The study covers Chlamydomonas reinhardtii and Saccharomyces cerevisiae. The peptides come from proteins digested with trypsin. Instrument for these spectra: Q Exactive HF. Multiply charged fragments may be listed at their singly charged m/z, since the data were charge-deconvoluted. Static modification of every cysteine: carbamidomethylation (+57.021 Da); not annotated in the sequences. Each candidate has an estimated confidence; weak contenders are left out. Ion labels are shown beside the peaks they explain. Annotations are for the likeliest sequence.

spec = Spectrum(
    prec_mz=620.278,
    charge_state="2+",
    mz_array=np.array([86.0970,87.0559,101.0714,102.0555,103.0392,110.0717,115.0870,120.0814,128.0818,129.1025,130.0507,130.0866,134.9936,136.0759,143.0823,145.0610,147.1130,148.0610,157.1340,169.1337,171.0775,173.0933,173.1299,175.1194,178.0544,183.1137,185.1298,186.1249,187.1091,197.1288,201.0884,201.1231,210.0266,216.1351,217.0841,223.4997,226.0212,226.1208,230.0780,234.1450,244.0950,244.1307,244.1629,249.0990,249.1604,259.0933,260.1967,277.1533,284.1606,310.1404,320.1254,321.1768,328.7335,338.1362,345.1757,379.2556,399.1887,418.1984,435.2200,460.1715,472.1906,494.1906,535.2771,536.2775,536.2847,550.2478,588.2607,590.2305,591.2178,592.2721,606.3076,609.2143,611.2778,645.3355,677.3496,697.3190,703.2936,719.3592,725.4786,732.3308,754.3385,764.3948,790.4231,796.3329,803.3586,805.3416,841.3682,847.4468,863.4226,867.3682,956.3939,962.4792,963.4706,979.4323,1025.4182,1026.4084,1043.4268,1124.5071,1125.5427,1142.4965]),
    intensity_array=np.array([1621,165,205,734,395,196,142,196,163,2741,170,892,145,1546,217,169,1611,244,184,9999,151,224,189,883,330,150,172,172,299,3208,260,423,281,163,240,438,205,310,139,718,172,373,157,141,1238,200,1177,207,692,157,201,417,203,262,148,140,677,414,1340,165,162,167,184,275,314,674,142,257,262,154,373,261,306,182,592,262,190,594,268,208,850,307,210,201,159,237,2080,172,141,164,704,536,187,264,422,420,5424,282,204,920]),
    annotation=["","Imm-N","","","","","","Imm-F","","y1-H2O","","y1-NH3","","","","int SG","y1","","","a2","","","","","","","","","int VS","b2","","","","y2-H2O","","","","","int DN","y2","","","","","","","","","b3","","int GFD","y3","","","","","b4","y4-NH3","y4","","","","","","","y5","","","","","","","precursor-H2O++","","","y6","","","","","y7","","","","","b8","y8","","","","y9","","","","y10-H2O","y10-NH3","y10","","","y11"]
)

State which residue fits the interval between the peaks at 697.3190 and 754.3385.
The residue matching the gap of 57.0195 is glycine (G), residue mass 57.0215.

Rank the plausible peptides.
1. PVSDSGFDNSSK (0.99)